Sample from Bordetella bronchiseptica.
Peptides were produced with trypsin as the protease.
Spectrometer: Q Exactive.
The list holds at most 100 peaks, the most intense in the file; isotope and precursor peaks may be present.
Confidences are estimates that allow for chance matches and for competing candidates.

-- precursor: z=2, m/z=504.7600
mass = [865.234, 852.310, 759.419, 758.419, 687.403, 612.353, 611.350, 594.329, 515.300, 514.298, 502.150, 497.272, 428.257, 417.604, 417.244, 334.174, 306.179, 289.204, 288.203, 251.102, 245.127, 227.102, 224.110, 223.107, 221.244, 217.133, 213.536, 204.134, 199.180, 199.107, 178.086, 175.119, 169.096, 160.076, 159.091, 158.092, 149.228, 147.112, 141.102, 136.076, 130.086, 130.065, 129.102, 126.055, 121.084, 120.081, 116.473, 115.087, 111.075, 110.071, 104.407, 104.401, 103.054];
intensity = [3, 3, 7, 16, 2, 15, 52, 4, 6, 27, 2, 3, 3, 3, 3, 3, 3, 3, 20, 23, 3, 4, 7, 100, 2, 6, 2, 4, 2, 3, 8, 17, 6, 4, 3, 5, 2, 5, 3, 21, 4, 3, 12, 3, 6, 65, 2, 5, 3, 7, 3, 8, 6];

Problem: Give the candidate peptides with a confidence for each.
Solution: SYFPPELR (0.99)

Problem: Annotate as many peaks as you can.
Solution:
F immonium 120.081
F immonium isotope 121.084
Y immonium 136.076
y1-17 158.092
y1 175.119
PE-28 internal 199.107
FP-28 internal 217.133
a2 223.107
a2 isotope 224.110
PE internal 227.102
FP internal 245.127
b2 251.102
y2 288.203
y2 isotope 289.204
y5^2+ 306.179
y3 417.244
y4-17 497.272
y4 514.298
y4 isotope 515.300
y5-17 594.329
y5 611.350
y5 isotope 612.353
y6 758.419
y6 isotope 759.419